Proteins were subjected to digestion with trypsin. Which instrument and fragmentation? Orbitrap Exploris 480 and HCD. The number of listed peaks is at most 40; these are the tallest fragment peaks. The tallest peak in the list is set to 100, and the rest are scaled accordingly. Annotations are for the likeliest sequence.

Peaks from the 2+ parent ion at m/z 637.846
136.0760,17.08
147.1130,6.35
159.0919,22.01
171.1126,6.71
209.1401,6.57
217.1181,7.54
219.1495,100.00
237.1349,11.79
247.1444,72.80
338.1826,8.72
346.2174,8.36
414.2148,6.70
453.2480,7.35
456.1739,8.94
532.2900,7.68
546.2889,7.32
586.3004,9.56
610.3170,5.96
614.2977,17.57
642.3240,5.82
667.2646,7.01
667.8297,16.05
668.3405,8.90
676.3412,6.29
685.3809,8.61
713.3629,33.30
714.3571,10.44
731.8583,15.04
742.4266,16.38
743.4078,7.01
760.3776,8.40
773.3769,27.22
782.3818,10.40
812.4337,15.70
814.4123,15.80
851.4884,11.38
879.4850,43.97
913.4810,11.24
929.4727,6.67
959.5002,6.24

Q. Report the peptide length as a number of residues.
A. Length: 11 residues.

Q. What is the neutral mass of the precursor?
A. With 1.00728 as the proton mass, (m/z − 1.00728) × 2 = 1273.677 Da.

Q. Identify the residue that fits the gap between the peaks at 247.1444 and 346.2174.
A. The step is 99.0730; valine (V) has residue mass 99.0684 and matches it.

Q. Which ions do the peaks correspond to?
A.
136.08  imm Y
217.12  y2
219.15  a2
247.14  b2
338.18  internal HVT
346.22  b3
414.21  internal YLH
453.25  y4
546.29  b5
929.47  y8
959.50  b8

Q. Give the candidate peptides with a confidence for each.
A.
#1 VFVAEYLHVTP - 0.90

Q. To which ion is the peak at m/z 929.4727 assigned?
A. That peak, m/z 929.4727, is y8: the last 8 residues (AEYLHVTP), charge 1+.

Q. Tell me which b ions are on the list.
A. b2, b3, b5 and b8.

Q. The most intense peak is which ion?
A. Assignment for m/z 219.1495: a2, i.e. the first 2 residues (VF), charge 1+, minus CO.